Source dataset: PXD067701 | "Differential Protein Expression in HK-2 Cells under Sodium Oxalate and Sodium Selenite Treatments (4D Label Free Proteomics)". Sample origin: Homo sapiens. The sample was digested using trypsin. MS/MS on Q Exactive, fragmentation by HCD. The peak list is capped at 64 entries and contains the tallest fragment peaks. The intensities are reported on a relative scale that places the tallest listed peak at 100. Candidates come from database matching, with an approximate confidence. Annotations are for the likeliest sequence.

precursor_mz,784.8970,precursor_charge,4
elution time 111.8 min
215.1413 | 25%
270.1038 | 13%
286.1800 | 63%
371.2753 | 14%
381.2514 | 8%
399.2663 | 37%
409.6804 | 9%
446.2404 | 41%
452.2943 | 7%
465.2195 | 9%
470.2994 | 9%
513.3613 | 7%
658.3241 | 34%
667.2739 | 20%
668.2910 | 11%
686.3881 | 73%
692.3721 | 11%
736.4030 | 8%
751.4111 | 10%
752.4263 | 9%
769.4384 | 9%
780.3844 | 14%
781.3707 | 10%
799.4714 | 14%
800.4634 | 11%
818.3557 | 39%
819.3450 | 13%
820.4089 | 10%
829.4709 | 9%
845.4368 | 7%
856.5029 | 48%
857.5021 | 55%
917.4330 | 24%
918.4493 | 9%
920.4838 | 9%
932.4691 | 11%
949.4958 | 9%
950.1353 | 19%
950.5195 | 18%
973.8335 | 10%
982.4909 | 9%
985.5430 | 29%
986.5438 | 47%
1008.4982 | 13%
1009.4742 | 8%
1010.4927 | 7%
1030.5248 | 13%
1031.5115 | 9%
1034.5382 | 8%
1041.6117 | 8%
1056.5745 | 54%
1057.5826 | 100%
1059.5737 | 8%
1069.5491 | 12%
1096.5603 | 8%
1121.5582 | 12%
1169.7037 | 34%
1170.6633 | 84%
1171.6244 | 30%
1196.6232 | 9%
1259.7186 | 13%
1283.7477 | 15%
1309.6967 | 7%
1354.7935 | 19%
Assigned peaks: y4 = 446.2404; y6 +PD = 658.3241; y7 +C(+57.02) = 818.3557; y7++ = 409.6804; b8 = 949.4958; b8-NH3 = 932.4691; p-H2O++++ = 780.3844
Candidate: VSTPWLQHLSGAC(+57.02)GVVDEAVLVC(+57.02)PDPSSR [0.60] / another sequence or form [0.40]
Further peaks fit a co-eluting peptide: TIAIIAEGIPEALTR, charge 2, m/z 784.47; its peaks: b2 = 215.1413; b3 = 286.1800; b4 = 399.2663; y6 = 686.3881; y7 = 799.4714; y8 = 856.5029; y9 = 985.5430; y10 = 1056.5745